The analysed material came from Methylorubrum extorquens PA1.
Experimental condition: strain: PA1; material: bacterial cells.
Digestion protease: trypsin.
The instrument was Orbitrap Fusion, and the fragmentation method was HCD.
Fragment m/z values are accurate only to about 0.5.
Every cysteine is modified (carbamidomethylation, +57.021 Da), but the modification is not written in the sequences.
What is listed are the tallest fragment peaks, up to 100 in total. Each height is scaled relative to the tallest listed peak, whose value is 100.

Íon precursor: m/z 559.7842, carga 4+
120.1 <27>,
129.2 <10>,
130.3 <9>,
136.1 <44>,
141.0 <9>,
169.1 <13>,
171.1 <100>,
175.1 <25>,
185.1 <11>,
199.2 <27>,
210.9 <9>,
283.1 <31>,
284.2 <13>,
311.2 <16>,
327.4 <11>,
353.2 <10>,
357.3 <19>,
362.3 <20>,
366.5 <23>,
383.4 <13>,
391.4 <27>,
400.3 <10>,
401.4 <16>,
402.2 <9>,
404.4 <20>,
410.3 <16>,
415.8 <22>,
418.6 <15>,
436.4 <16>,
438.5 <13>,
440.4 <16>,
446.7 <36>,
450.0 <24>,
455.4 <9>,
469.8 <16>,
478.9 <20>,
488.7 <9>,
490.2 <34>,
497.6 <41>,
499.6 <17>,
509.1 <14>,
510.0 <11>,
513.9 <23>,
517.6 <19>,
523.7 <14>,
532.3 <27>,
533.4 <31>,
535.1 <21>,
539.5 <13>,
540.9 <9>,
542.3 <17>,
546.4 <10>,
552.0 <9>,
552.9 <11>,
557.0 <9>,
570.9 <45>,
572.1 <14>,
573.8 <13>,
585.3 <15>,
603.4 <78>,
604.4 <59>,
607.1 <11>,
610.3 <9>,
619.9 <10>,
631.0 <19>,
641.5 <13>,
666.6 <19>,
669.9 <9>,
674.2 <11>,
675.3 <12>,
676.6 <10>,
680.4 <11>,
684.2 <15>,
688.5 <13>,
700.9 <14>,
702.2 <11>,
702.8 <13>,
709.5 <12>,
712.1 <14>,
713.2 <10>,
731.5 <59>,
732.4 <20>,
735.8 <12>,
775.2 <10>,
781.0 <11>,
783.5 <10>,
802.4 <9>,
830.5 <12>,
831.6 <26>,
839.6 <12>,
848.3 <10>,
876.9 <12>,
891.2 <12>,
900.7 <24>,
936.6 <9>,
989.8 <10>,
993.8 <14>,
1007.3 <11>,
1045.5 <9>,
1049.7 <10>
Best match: VVEQSKDNPVFYVQYGHAR
Confidence in the match: 0.99
Calculated monoisotopic mass: 2235.1073 Da
Precursor error: +0.2 ppm
Share of listed intensity explained: 35%
Bonds covered: 13 of 18
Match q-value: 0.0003
Protein: Arginine--tRNA ligase (argS, A9W7L3)
Position in protein: 440-458
Organism: Methylorubrum extorquens
Observed mass: 2235.108 Da
Peak assignments: 171.1 -> a2 | 603.4 -> y5 | 731.5 -> y6 | 570.9 -> y9++ | 136.1 -> imm Y | 497.6 -> y8++ | 446.7 -> y11+++ | 490.2 -> b9-H2O++ | 120.1 -> imm F | 199.2 -> b2 | 175.1 -> y1 | 732.4 -> y6 isotope | 499.6 -> b9++ | 440.4 -> y4 | 993.8 -> y8 | 383.4 -> y3 | 891.2 -> y15++ | 830.5 -> y7 | 783.5 -> y13++